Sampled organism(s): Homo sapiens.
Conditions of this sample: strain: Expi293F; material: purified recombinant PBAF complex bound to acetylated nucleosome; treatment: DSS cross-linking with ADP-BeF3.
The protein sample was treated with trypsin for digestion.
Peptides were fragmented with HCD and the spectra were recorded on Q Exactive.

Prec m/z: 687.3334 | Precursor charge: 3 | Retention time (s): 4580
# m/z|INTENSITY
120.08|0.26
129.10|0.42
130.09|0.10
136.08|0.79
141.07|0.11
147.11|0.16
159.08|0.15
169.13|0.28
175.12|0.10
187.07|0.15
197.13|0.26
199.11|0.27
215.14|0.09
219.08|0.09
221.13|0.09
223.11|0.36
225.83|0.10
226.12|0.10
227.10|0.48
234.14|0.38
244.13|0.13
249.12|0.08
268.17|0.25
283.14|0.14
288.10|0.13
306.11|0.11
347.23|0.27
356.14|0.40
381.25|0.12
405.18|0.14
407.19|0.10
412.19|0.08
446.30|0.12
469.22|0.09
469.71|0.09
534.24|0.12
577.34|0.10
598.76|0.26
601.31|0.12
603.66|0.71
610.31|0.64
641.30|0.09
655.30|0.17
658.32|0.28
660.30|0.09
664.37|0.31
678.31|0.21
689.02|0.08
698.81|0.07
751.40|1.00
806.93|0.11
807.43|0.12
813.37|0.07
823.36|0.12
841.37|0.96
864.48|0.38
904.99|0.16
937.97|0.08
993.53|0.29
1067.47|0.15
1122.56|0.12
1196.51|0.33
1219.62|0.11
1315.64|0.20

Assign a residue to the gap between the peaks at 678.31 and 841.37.
The gap amounts to 163.06; the matching residue is tyrosine (Y) at residue mass 163.06.

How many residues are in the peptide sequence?
Residue count: 18.

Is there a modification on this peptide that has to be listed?
No, there is none to report.

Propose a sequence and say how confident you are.
GEDKTFYPEEISSMVLSK
ID confidence: 99%

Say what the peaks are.
120.08 (imm F), 129.10 (y1-H2O), 130.09 (y1-NH3), 136.08 (imm Y), 147.11 (y1), 159.08 (a2), 187.07 (b2), 199.11 (int. PE-CO), 215.14 (y4-NH3++), 219.08 (int. SM), 221.13 (int. TF-CO), 227.10 (int. PE), 234.14 (y2), 244.13 (int. DK), 249.12 (int. TF), 288.10 (int. SSM-H2O), 306.11 (int. SSM), 347.23 (y3), 356.14 (int. PEE), 405.18 (int. SSMV), 412.19 (b4-H2O), 446.30 (y4), 469.71 (b8++), 534.24 (b9++), 577.34 (y5), 598.76 (b10++), 601.31 (y11-H2O++), 610.31 (y11++), 655.30 (b11++), 660.30 (b6-H2O), 664.37 (y6), 678.31 (b6), 751.40 (y7), 813.37 (a7), 823.36 (b7-H2O), 841.37 (b7), 864.48 (y8), 993.53 (y9), 1067.47 (b9), 1122.56 (y10), 1196.51 (b10), 1219.62 (y11)

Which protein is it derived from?
Heat shock 70 kDa protein 6 (HSPA6, P17066), residues 111 to 128; it is shared, with other genes numbering 1.